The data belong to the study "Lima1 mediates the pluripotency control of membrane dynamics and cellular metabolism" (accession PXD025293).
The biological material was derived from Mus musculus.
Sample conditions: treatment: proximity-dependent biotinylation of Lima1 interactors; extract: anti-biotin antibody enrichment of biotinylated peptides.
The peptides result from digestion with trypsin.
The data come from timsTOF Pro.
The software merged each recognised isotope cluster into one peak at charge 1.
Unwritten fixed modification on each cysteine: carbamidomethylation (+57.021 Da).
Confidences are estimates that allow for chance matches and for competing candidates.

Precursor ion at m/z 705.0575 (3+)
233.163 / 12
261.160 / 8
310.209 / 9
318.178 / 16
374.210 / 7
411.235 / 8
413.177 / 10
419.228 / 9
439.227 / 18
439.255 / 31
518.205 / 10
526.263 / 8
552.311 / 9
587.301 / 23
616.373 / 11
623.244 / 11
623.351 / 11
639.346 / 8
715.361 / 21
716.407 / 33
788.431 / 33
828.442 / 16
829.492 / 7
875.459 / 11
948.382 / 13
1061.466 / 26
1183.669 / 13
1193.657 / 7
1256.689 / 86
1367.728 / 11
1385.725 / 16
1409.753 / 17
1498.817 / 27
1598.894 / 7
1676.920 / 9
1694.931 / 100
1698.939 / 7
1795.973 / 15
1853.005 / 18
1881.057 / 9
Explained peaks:
ion	m/z
y5	587.30
y6 +Q	715.36
y7 +I	828.44
y11	1256.69
y12 +E	1385.73
y13 +L	1498.82
y15 +PV	1694.93
y16 +T	1795.97
y17 +G	1853.01
b2 +FL	261.16
b3 +G	318.18
b4 +T	419.23
y12-18	1367.73
y15-18	1676.92
a2	233.16
int PVL	310.21
int PVLE	439.26
Proposed peptide: FLGTPVLEPAFIIQHFAGR [99%]
PTMs: none
Elemental formula: C102H153N25O24
Theoretical neutral mass: 2112.1520 Da
Mass error: -0.6 ppm
Matched intensity: 59%
Backbone bonds with an ion: 9 of 18
Species: Mus musculus
Precursor neutral mass: 2112.151 Da
Cleavage: one end was not made by the enzyme
Order taken from the database: F1-L2, P5-V6, P9-I12, H15-R19